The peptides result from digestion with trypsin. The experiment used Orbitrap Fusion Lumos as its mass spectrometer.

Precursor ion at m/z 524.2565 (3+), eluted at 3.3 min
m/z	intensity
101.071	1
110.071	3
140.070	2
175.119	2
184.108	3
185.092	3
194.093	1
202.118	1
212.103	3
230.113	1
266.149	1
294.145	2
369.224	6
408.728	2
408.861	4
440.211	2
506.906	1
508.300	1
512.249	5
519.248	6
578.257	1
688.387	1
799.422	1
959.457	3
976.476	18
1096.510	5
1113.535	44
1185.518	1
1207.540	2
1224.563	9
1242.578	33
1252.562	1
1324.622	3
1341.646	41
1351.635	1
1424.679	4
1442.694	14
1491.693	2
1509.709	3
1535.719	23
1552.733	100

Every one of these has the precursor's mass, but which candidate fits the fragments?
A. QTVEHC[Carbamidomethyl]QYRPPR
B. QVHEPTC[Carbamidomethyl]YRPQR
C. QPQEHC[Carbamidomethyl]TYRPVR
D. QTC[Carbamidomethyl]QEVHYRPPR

A
Matches among the b and y ions: 10 for A, 3 for B, 2 for C and 6 for D.

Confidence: 99%
Peak annotations:
* 175.119 = y1 +R
* 369.224 = y3 +PP
* 688.387 = y5 +YR
* 408.728 = y6²⁺ +Q
* 976.476 = y7 +C[Carbamidomethyl]
* 1113.535 = y8 +H
* 1242.578 = y9 +E
* 1341.646 = y10 +V
* 1442.694 = y11 +T
* 230.113 = b2 +QT
* 508.300 = y4-NH3
* 799.422 = y6-NH3
* 959.457 = y7-NH3
* 1096.510 = y8-NH3
* 1224.563 = y9-H2O
* 1324.622 = y10-NH3
* 1424.679 = y11-H2O
* 212.103 = b2-H2O
* 440.211 = b4-H2O
* 578.257 = b5-NH3
* 1185.518 = b9-NH3
* 101.071 = a1
* 202.118 = a2
* 110.071 = immonium H